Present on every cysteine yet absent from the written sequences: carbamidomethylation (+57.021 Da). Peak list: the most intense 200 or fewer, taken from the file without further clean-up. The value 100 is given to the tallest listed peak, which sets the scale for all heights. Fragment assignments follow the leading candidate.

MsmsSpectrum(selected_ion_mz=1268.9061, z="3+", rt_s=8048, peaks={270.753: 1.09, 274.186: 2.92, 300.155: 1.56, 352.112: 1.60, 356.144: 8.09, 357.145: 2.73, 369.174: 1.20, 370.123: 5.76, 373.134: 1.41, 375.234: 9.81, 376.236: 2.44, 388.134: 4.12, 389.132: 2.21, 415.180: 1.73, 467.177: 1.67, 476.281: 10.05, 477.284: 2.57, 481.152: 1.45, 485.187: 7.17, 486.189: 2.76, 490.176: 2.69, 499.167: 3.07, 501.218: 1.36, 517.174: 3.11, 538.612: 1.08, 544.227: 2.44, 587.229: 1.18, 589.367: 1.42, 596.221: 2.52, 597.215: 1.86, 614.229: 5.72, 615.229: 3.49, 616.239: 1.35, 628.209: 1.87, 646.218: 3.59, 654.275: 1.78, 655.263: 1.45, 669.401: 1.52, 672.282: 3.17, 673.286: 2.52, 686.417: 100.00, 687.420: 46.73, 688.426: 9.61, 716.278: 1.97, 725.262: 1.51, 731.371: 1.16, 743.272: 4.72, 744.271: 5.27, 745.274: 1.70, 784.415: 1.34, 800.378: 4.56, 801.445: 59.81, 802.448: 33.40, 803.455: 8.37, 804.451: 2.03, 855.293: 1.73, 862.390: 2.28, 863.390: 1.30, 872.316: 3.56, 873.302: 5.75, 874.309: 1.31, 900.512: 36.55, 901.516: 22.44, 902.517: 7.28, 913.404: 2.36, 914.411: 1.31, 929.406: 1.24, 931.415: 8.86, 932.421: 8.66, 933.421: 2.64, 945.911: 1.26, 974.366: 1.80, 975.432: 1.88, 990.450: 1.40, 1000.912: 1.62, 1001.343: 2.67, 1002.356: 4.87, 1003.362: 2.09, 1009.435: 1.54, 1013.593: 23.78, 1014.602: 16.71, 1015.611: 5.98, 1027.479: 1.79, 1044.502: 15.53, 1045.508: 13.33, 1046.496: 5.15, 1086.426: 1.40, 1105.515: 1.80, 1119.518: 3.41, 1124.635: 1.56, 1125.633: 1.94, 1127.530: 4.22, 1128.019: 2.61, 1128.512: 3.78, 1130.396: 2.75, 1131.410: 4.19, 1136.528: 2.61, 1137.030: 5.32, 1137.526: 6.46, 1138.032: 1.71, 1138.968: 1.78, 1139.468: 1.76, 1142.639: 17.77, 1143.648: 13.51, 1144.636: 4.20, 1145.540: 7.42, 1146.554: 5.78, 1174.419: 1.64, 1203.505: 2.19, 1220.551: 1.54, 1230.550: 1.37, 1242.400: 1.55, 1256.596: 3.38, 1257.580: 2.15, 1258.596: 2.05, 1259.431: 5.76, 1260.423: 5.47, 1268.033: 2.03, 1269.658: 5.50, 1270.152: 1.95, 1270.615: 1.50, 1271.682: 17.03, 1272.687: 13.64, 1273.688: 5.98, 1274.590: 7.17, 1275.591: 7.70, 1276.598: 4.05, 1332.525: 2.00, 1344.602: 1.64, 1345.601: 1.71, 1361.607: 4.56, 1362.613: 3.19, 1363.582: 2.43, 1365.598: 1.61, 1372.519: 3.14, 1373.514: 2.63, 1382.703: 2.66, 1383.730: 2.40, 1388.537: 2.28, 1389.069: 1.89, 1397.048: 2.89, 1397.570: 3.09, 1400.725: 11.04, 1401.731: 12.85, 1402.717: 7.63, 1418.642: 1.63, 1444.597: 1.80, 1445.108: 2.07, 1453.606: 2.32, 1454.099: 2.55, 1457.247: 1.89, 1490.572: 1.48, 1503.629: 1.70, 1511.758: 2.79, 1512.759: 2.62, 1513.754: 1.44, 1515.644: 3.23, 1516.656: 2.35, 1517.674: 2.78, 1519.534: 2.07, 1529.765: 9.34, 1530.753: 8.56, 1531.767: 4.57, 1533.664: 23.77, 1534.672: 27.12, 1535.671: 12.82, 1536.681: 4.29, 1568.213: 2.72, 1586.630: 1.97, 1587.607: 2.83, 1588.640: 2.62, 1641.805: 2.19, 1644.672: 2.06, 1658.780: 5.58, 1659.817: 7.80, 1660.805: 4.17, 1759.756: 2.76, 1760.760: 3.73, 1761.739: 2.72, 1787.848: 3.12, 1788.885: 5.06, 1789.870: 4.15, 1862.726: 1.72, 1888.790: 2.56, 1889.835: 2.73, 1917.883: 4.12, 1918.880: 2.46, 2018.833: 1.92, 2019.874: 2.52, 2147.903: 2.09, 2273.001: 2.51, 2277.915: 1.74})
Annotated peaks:
| m/z | ion |
|---|---|
| 274.186 | y2 +VR |
| 375.234 | y3 +T |
| 476.281 | y4 +T |
| 589.367 | y5 +L |
| 686.417 | y6 +P |
| 801.445 | y7 +D |
| 900.512 | y8 +V |
| 1013.593 | y9 +L |
| 1142.639 | y10 +E |
| 1271.682 | y11 +E |
| 1400.725 | y12 +E |
| 1529.765 | y13 +E |
| 1787.848 | y15 +EE |
| 1136.528 | y19++ |
| 300.155 | b3 +GLE |
| 415.180 | b4 +D |
| 544.227 | b5 +E |
| 672.282 | b6 +Q |
| 800.378 | b7 +K |
| 931.415 | b8 +M |
| 1044.502 | b9 +L |
| 1145.540 | b10 +T |
| 1274.590 | b11 +E |
| 1361.607 | b12 +S |
| 1418.642 | b13 +G |
| 1533.664 | b14 +D |
| 1759.756 | b16 +PE |
| 1888.790 | b17 +E |
| 1009.435 | b18++ +E |
| 784.415 | y7-NH3 |
| 1124.635 | y10-H2O |
| 1382.703 | y12-H2O |
| 1511.758 | y13-H2O |
| 654.275 | b6-H2O |
| 655.263 | b6-NH3 |
| 913.404 | b8-H2O |
| 1027.479 | b9-NH3 |
| 1127.530 | b10-H2O |
| 1344.602 | b12-NH3 |
| 1515.644 | b14-H2O |
| 1000.912 | b18-NH3++ |
| 1444.597 | b25-NH3++ |
| 356.144 | internal-PEE |
| 370.123 | internal-EEE-H2O |
| 373.134 | internal-DEQ |
| 388.134 | internal-EEE |
| 389.132 | internal-ESGD |
| 485.187 | internal-PEEE |
| 501.218 | internal-EEEL |
| 517.174 | internal-EEEE |
| 614.229 | internal-PEEEE |
| 743.272 | internal-PEEEEE |
| 357.145 | internal-PEE M+1 |
| 376.236 | y3 M+1 |
| 477.284 | y4 M+1 |
| 486.189 | internal-PEEE M+1 |
| 615.229 | internal-PEEEE M+1 |
| 673.286 | b6 M+1 |
| 687.420 | y6 M+1 |
| 688.426 | y6 M+2 |
| 802.448 | y7 M+1 |
| 803.455 | y7 M+2 |
| 804.451 | y7 M+3 |
| 901.516 | y8 M+1 |
| 902.517 | y8 M+2 |
| 914.411 | b8-H2O M+1 |
| 932.421 | b8 M+1 |
| 933.421 | b8 M+2 |
| 1014.602 | y9 M+1 |
| 1015.611 | y9 M+2 |
| 1045.508 | b9 M+1 |
| 1125.633 | y10-H2O M+1 |
| 1137.030 | y19++ M+1 |
| 1137.526 | y19++ M+2 |
| 1138.032 | y19++ M+3 |
| 1143.648 | y10 M+1 |
| 1272.687 | y11 M+1 |
| 1273.688 | y11 M+2 |
| 1275.591 | b11 M+1 |
| 1276.598 | b11 M+2 |
| 1345.601 | b12-NH3 M+1 |
| 1362.613 | b12 M+1 |
| 1401.731 | y12 M+1 |
| 1445.108 | b25-NH3++ M+1 |
| 1512.759 | y13-H2O M+1 |
| 1513.754 | y13-H2O M+2 |
| 1516.656 | b14-H2O M+1 |
| 1534.672 | b14 M+1 |
| 1535.671 | b14 M+2 |
| 1536.681 | b14 M+3 |
| 1760.760 | b16 M+1 |
Potential peptides:
  GLEDEQKMLTESGDPEEEEEEEEELVDPLTTVR, 99%
PTMs: none | Monoisotopic mass: 3803.6942 Da | Precursor error: +0.6 ppm | Explained intensity: 74% | Observed mass: 3803.696 Da | Residues the ladder does not order: G1-E3, P15-E16, V32-R33

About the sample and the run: Organisms in this study: Homo sapiens and Mus musculus. Proteins were subjected to digestion with trypsin. Note that the instrument was Q Exactive.